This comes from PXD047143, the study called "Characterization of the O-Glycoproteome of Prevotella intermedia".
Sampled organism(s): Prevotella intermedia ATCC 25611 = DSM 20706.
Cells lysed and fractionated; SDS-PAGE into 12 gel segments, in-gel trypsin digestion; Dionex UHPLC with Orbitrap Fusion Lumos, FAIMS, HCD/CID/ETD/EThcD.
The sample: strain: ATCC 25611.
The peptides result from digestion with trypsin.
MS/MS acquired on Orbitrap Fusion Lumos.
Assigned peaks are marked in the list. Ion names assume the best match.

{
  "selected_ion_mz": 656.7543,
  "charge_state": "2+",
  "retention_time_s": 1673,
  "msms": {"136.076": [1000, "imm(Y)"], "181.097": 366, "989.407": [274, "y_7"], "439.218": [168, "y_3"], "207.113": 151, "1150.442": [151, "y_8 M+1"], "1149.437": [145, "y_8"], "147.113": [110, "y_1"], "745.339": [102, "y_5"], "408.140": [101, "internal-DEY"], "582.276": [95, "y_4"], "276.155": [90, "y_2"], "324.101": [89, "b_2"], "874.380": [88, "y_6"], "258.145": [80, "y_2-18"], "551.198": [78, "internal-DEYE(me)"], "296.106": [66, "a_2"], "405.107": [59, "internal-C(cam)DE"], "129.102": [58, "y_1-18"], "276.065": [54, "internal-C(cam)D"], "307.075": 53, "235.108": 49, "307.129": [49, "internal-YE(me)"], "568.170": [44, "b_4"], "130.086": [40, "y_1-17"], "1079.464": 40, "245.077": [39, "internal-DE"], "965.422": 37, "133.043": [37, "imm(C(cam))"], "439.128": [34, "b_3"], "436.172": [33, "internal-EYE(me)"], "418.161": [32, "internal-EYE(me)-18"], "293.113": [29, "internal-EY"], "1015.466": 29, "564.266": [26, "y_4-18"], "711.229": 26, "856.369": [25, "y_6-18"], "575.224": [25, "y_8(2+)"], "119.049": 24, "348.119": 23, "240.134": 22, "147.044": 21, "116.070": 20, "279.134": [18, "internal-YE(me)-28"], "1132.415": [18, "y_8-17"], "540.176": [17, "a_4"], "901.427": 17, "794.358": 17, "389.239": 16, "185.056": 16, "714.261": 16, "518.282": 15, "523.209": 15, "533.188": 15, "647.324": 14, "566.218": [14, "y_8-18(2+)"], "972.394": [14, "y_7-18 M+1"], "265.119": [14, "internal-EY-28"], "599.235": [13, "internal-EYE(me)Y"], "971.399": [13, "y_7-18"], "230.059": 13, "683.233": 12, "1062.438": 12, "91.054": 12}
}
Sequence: YC(cam)DEYE(me)YEK - 90%
Modifications: carbamidomethylation on C2 and methylation on E6; Monoisotopic mass: 1311.4965 Da; Matched intensity: 76%; Cleavages seen: 8 of 8; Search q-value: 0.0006; Neutral mass: 1311.494 Da; Stretches of unproven order: none